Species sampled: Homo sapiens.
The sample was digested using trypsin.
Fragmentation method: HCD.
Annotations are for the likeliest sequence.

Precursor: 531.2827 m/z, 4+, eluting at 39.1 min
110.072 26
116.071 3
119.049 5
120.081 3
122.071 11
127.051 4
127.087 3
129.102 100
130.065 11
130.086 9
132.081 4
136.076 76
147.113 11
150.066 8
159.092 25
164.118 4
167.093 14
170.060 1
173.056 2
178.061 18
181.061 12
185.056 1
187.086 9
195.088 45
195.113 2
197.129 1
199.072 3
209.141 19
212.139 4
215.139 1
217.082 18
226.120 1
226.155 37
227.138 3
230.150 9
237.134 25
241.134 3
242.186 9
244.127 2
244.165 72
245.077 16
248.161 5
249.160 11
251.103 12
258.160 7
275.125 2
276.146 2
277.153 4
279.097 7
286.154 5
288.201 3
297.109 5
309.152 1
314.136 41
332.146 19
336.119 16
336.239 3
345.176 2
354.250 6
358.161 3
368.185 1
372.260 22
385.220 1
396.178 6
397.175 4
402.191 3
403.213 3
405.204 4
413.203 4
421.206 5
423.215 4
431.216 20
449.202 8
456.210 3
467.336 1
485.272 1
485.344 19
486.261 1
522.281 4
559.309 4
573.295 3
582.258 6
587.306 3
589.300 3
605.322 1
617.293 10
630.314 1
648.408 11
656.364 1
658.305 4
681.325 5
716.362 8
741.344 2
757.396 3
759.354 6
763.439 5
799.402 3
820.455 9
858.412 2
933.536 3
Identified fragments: 110.07 = immonium H, 129.10 = y1-H2O, 130.09 = y1-NH3, 136.08 = immonium Y, 147.11 = y1, 159.09 = immonium W, 167.09 = a2, 173.06 = int. GD, 195.09 = b2, 209.14 = int. HV-CO, 212.14 = int. TK-H2O, 217.08 = int. DE-CO, 226.16 = y2-H2O, 227.14 = y2-NH3, 230.15 = int. TK, 237.13 = int. HV, 242.19 = int. LK, 244.13 = int. KD, 244.17 = y2, 245.08 = int. DE, 249.16 = int. YL-CO, 251.10 = int. DY-CO, 258.16 = int. VW-CO, 275.13 = int. HH, 277.15 = int. YL, 279.10 = int. DY, 286.15 = int. VW, 309.15 = b5++, 314.14 = b3-H2O, 332.15 = b3, 336.12 = int. GDY, 345.18 = int. TKD, 354.25 = y3-H2O, 358.16 = int. DEL, 372.26 = y3, 385.22 = int. VWV, 413.20 = b4-H2O, 423.22 = int. HVW, 431.22 = b4, 449.20 = int. LGDY, 467.34 = y4-H2O, 485.34 = y4, 522.28 = int. HVWV, 589.30 = a5, 617.29 = b5, 648.41 = y5, 716.36 = b6, 763.44 = y6, 799.40 = b7-H2O, 820.46 = y7, 933.54 = y8
Ranking:
1. GHHVWVTKDELGDYLKPK	0.99
Mods: none | Elemental formula: C98H148N26O27 | Theoretical neutral mass: 2121.1007 Da | Cleavages seen: 13 of 17 | Order not fixed by the main ion series: G1-H2, T7-E10